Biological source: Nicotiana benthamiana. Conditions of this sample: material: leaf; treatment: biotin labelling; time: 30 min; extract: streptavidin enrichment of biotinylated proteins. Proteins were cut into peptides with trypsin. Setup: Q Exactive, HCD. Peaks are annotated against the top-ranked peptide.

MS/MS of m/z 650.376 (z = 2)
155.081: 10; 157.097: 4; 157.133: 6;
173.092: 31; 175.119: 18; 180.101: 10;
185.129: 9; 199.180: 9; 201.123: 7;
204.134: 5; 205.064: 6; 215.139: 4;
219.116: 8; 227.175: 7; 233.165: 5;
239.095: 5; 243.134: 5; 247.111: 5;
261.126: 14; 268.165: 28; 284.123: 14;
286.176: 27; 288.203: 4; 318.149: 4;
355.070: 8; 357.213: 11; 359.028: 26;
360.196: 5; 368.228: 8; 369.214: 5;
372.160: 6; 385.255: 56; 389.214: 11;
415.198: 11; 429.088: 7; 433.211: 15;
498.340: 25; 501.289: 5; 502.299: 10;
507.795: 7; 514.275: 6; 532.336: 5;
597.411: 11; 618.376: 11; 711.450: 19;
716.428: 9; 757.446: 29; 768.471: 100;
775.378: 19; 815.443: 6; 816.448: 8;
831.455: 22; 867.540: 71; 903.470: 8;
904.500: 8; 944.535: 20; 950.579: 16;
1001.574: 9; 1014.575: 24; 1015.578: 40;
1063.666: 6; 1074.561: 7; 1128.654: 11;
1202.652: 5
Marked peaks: 155.081 b2-H2O, 157.097 int VG, 173.092 b2, 175.119 y1, 215.139 int TL, 219.116 int M[Oxidation]V-CO, 247.111 int M[Oxidation]V, 261.126 int LM[Oxidation], 268.165 b3-H2O, 286.176 b3, 288.203 y2, 360.196 int LM[Oxidation]V, 368.228 y3-NH3, 369.214 b4-CH4SO, 385.255 y3, 415.198 b4-H2O, 433.211 b4, 498.340 y4, 507.795 y9(2+), 597.411 y5, 618.376 precursor-CH4SO(2+), 711.450 y6, 768.471 y7, 867.540 y8, 950.579 y9-CH4SO, 1014.575 y9, 1063.666 y10-CH4SO
Match: ATLM[Oxidation]VGNVLPLR
Reliability: 0.99
Other possibilities: nothing close
Formula: C57H102N16O16S | Calculated mass: 1298.7380 Da | Backbone bonds with an ion: 10 of 11 | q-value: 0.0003 | Observed mass: 1298.737 Da | Residues the ladder does not order: A1-T2
Likely co-fragmented peptide: TAIAIDTILNQK (2+), giving 357.213 b4, 389.214 y3, 502.299 y4, 716.428 y6, 831.455 y7, 944.535 y8, 1015.578 y9, 1128.654 y10